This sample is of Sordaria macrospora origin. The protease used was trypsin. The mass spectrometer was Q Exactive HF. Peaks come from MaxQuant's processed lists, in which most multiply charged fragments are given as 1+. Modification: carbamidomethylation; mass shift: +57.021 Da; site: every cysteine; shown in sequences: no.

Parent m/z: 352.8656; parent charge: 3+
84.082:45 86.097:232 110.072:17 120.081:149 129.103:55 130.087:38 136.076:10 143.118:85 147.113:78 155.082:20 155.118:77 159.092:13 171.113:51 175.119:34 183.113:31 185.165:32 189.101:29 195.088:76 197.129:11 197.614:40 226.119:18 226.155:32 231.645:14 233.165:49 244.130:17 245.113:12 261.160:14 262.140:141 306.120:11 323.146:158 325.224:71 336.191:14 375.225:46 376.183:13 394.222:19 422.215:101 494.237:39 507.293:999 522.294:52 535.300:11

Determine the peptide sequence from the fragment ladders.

The neutral mass is 1055.575 Da for the 3+ precursor at m/z 352.8656.

We read the y series from the C-terminus, starting from water plus a proton (19.018):
y1 147.113: +128.095 = K
y2 262.140: +115.027 = D
y3 375.225: +113.085 = L/I
y4 522.294: +147.069 = F
Going from the last y ion to the whole peptide (MH+): 534.29 = an unread stretch

b series | from N-terminus | start H+ (1.007):
b2 195.088: +194.081 = maybe G + H; order not shown
b3 323.146: +128.058 = Q
b4 422.215: +99.069 = V
b5 535.300: +113.085 = L/I

Together the steps give [194.081 Da]QVLFLDK, with each open stretch written as its mass. Read L as L or I.

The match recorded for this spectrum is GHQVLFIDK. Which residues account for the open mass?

194.081: GH, 194.080 by calculation
Total: 1055.576 Da calculated, 1055.575 Da from the precursor.

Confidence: 99%
Labelled peaks: K-NH3 immonium at 84.082; L/I immonium at 86.097; H immonium at 110.072; F immonium at 120.081; y1-H2O at 129.103; y1-NH3 at 130.087; y1 at 147.113; b2 at 195.088; y2-H2O at 244.130; y2-NH3 at 245.113; y2 at 262.140; b3-NH3 at 306.120; b3 at 323.146; y3 at 375.225; a4 at 394.222; b4 at 422.215; y4 at 522.294; b5 at 535.300